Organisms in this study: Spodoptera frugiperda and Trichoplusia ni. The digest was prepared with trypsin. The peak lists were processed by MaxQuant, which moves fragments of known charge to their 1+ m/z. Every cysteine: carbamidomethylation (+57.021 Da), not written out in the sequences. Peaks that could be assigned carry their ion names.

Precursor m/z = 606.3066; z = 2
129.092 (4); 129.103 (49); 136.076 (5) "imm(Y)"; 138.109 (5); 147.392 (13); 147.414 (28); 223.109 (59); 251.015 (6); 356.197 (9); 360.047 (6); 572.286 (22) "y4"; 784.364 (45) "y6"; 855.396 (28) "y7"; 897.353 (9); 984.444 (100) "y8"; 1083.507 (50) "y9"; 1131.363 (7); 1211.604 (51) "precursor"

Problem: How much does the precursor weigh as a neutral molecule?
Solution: Taking the proton mass 1.00728 off the m/z and then multiplying by 2 gives 1210.599 Da.

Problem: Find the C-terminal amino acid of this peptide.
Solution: Arginine, R.

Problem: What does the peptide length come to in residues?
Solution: The peptide has 10 residues.

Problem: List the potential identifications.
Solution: KVEAPDAYYR
How sure: 0.99

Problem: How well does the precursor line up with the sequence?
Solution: From the calculated m/z, 606.3064, an error of +0.3 ppm follows.

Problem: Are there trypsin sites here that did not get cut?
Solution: Cleavage was missed after K1, for a total of 1.